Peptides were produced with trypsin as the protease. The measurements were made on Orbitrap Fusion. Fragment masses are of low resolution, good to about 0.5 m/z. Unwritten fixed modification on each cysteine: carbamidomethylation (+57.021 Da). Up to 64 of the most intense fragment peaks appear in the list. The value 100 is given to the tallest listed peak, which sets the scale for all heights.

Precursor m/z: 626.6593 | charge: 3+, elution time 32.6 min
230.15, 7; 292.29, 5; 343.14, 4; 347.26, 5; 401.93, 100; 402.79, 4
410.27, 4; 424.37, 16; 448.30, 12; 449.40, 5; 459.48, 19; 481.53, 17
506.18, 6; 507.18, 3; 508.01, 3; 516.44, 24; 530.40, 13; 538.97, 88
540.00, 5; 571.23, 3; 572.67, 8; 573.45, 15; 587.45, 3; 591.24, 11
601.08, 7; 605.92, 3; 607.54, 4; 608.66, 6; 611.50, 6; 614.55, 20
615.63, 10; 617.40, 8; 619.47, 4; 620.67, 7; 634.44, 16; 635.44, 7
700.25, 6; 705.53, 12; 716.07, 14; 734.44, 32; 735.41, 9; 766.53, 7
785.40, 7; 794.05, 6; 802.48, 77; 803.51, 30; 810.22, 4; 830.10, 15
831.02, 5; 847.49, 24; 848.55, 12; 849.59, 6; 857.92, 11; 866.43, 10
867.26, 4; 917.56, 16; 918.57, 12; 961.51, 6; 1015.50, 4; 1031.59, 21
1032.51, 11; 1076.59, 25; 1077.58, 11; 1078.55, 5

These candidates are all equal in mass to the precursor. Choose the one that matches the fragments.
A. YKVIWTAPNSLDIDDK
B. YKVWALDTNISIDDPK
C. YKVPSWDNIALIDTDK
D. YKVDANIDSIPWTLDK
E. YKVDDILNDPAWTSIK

E - YKVDDILNDPAWTSIK. Totals of matched b and y ions: 5 for A, 6 for B, 6 for C, 7 for D and 27 for E.

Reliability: near certain, 99%
What each peak is: 292.29 [b2+] | 347.26 [y3+] | 401.93 [y7++] | 424.37 [b7++] | 448.30 [y4+] | 459.48 [y8++] | 481.53 [b8++] | 506.18 [b4+] | 516.44 [y9++] | 538.97 [b9++] | 587.45 [b10++] | 617.40 [y5-NH3+] | 634.44 [y5+] | 635.44 [y5+ isotope] | 705.53 [y6+] | 716.07 [b12++] | 734.44 [b6+] | 735.41 [b6+ isotope] | 766.53 [b13++] | 794.05 [y14++] | 802.48 [y7+] | 803.51 [y7+ isotope] | 847.49 [b7+] | 848.55 [b7+ isotope] | 866.43 [b15++] | 917.56 [y8+] | 961.51 [b8+] | 1031.59 [y9+] | 1032.51 [y9+ isotope] | 1076.59 [b9+] | 1077.58 [b9+ isotope]